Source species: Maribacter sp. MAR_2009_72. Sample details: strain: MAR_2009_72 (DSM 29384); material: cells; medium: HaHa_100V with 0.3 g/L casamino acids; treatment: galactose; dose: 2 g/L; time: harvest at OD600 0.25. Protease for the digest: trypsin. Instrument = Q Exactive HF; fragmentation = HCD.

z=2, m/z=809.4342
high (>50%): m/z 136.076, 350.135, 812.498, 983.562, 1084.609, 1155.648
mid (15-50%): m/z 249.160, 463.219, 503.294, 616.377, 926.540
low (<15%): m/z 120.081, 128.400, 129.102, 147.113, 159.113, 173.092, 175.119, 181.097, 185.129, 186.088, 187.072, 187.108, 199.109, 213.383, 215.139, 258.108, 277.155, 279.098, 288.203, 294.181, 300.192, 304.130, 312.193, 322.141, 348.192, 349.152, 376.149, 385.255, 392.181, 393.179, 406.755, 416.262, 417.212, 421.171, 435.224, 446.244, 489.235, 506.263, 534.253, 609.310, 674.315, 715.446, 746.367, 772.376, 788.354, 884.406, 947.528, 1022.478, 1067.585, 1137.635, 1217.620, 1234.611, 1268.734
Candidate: AN(+0.98)YIATGNPVLSGAIR (0.98)
Mods: deamidation on N2
Share of listed intensity explained: 81%
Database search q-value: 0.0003
Measured neutral mass: 1616.854 Da
Matched peaks: Imm-Y = 136.08, internal AT = 173.09, y1 = 175.12, internal IA = 185.13, b2 = 187.07, internal YI-CO = 249.16, internal YI = 277.16, internal N(+0.98)Y = 279.10, y2 = 288.20, internal VLS = 300.19, a3 = 322.14, internal YIA = 348.19, b3 = 350.14, internal N(+0.98)YI = 392.18, y8^2 = 406.76, y4 = 416.26, a4 = 435.22, b4 = 463.22, y5 = 503.29, a5 = 506.26, b5 = 534.25, y6 = 616.38, b7-H2O = 674.32, y7 = 715.45, b8-H2O = 788.35, y8 = 812.50, y9 = 926.54, y10 = 983.56, y11-NH3 = 1067.59, y11 = 1084.61, y12-H2O = 1137.64, y12 = 1155.65, y13 = 1268.73